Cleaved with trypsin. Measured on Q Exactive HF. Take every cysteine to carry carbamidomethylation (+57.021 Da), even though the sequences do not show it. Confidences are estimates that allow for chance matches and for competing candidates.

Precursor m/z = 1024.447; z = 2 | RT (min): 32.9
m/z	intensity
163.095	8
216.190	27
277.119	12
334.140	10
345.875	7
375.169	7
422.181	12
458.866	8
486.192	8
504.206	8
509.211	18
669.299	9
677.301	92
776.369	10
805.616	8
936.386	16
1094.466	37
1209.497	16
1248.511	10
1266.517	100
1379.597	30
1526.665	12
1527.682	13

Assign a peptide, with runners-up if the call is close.
FEGSTFIGDGTCVPASSCR [99%]

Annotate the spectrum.
277.119: b2, 334.140: b3, 422.181: y3, 504.206: b5-H2O, 509.211: y4, 677.301: y6, 776.369: y7, 1094.466: y10, 1209.497: y11, 1248.511: y12-H2O, 1266.517: y12, 1379.597: y13, 1526.665: y14

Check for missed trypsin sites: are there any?
Zero.

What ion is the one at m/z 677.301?
Assignment for m/z 677.301: y6, i.e. the last 6 residues (PASSCR), charge 1+.